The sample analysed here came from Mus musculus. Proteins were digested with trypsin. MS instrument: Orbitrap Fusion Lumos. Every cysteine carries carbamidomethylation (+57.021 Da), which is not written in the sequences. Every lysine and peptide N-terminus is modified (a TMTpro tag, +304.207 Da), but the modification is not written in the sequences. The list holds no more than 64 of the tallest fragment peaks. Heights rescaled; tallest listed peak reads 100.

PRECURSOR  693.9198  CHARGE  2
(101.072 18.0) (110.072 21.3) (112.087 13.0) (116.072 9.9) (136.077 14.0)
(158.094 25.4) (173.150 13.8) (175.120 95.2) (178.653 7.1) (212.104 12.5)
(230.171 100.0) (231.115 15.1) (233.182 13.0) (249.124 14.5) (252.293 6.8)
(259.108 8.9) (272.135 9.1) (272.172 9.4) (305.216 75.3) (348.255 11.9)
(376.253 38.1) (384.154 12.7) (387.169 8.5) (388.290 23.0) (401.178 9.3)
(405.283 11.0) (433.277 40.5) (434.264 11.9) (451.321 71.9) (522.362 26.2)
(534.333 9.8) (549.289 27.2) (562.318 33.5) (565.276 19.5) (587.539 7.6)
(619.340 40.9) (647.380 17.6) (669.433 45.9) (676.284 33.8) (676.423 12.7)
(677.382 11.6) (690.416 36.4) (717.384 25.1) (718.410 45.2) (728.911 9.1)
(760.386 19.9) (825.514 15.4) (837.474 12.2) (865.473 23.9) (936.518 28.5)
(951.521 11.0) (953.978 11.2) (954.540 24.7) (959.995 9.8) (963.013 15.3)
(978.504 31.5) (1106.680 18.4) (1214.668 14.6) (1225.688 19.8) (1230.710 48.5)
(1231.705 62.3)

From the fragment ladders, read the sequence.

Taking the precursor at m/z 693.9198 with its charge of 2+, we get a neutral mass of 1385.825 Da.

The y ions, taken from the C-terminus, build up from water plus a proton (19.018):
y1 451.321: +432.303 = K(+304.21)
y2 522.362: +71.041 = A
y3 669.433: +147.071 = F
y5 825.514: +156.081 = a gap (could be G + V, in either order)
Delta (MH+ - last y): 561.32 = a gap (could be A + W, or E + Q, after taking off the terminal +304.21, in either order)

b series, N-terminal residue first, counted from a proton (1.007):
b1 433.277: +432.270 = Q with the terminal +304.21
b2 562.318: +129.041 = E
b3 619.340: +57.022 = G
b4 718.410: +99.070 = V
b5 865.473: +147.063 = F
b6 936.518: +71.045 = A
Delta (MH+ - H2O - last b): 432.30 = K(+304.21)

The match is QEGVFAK (calculated mass 1385.816 Da).

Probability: 0.99
Marked peaks: y1 +K = 451.321, y2 +A = 522.362, y3 +F = 669.433, y5 +GV = 825.514, b1 +Q = 433.277, b2 +E = 562.318, b3 +G = 619.340, b4 +V = 718.410, b5 +F = 865.473, b6 +A = 936.518, a1 = 405.283, a4 = 690.416, Q immonium = 101.072, cleaved tag = 305.216